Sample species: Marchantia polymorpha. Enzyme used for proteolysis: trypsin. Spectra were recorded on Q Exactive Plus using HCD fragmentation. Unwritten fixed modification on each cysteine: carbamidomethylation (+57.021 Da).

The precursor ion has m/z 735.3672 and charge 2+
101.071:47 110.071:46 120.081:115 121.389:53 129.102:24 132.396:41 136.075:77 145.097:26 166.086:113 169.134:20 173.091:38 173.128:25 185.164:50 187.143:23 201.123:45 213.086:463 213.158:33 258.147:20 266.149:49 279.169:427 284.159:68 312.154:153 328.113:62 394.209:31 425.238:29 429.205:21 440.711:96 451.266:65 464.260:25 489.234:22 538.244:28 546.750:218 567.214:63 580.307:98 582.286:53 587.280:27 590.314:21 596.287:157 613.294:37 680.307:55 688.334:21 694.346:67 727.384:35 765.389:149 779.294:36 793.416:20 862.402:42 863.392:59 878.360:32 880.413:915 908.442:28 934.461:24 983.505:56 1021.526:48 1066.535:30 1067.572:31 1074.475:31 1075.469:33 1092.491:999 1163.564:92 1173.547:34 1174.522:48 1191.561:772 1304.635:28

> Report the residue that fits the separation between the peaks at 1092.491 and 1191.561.
The match is valine (V): gap 99.070, residue mass 99.068.

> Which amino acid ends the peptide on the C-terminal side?
Phenylalanine (F)

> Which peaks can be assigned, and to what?
y1 = 166.086; y2 = 279.169; y5 = 590.314; b2 = 201.123; b4 = 451.266; b5 = 580.307; b6 = 694.346; b7 = 765.389; b8 = 880.413; b8^2 = 440.711; b9^2 = 489.234; b10 = 1092.491; b10^2 = 546.750; b11 = 1191.561; b11^2 = 596.287; b12 = 1304.635; b8-H2O = 862.402; b8-NH3 = 863.392; b10-H2O = 1074.475; b10-NH3 = 1075.469; b11-H2O = 1173.547; b11-H2O^2 = 587.280; a2 = 173.128; a11 = 1163.564; internal-VI-CO = 185.164; internal-DP = 213.086; internal-VI = 213.158; internal-PDV = 312.154; internal-DPD = 328.113; internal-PDVI = 425.238; immonium H = 110.071; immonium F = 120.081

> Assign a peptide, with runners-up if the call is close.
SLLHENADPDVIF
Match confidence: 99%

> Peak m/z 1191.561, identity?
The ion b11 accounts for m/z 1191.561: the first 11 residues (SLLHENADPDV), charge 1+.